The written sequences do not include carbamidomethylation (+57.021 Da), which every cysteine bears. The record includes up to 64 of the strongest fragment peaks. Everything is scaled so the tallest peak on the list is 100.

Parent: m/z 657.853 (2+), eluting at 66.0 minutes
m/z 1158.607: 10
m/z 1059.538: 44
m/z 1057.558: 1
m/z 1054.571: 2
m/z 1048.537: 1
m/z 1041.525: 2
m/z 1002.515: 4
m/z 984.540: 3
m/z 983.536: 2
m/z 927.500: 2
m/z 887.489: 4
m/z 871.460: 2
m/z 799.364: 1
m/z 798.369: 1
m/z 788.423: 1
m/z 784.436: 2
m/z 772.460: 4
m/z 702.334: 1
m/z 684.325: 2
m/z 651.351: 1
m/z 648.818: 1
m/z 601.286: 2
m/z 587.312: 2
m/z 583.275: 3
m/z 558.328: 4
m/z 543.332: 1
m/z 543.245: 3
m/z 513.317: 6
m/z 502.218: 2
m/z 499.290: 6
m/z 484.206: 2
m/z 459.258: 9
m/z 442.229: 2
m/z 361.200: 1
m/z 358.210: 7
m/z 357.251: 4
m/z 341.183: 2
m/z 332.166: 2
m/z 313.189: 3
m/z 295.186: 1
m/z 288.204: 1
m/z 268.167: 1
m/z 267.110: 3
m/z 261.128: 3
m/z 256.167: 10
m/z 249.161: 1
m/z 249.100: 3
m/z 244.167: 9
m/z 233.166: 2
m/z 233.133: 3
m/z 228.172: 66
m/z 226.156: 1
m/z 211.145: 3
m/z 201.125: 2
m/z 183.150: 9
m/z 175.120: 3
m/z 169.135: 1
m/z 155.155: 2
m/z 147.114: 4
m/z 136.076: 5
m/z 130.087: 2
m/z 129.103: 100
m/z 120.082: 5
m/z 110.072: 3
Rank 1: (+43.01)-IVGDDLTVTNPK
Probability correct: 0.99
Close rivals: none
Chemical formula: C56H95N15O21
Calculated monoisotopic mass: 1313.6827 Da
Matched intensity: 74%
Cleavages seen: 10 of 11
Precursor neutral mass: 1313.691 Da
Stretches of unproven order: L6-T7
Labelled peaks: 147.114 [y1]; 244.167 [y2]; 358.210 [y3]; 459.258 [y4]; 558.328 [y5]; 772.460 [y7]; 887.489 [y8]; 1002.515 [y9]; 1059.538 [y10]; 1158.607 [y11]; 256.167 [b2]; 313.189 [b3]; 543.245 [b5]; 130.087 [y1-NH3]; 226.156 [y2-H2O]; 341.183 [y3-NH3]; 442.229 [y4-NH3]; 1041.525 [y10-H2O]; 129.103 [a1]; 228.172 [a2]; 201.125 [int. TV]

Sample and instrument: The biological material was derived from Homo sapiens. Sample details: material: saliva; clinical group: healthy; fraction: 3. MS2 fragmentation method: HCD.